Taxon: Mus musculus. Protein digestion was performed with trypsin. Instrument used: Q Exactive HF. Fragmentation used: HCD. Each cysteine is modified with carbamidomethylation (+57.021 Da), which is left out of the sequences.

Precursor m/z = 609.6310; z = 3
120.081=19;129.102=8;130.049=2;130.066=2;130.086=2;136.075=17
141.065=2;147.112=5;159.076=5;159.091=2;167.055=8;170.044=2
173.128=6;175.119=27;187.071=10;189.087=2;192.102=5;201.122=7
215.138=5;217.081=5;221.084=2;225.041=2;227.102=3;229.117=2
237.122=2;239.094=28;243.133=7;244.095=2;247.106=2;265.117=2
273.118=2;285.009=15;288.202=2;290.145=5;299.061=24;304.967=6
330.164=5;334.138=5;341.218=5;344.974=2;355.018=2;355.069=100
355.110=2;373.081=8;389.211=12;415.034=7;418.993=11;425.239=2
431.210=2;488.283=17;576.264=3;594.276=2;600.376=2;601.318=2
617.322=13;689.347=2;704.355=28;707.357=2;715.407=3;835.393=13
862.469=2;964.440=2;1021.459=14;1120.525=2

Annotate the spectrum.
175.119 (y1), 290.145 (y2), 389.211 (y3), 488.283 (y4), 617.322 (y5), 704.355 (y6), 835.393 (y7), 964.440 (y8), 1021.459 (y9), 1120.525 (y10), 265.117 (b2), 594.276 (b5), 707.357 (b6), 273.118 (y2-NH3), 247.106 (b2-H2O), 334.138 (b3-H2O), 576.264 (b5-H2O), 689.347 (b6-H2O), 237.122 (a2), 330.164 (int(SIE)), 431.210 (int(TSIE)), 136.075 (immonium Y)

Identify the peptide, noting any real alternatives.
YTSIELVGEMSEVVDR (prob. 99%)

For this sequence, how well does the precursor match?
Calculation gives m/z 609.6329, hence an error of -3.1 ppm.

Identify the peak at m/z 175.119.
The annotation at m/z 175.119 is y1, which stands for the last residue (R), charge 1+.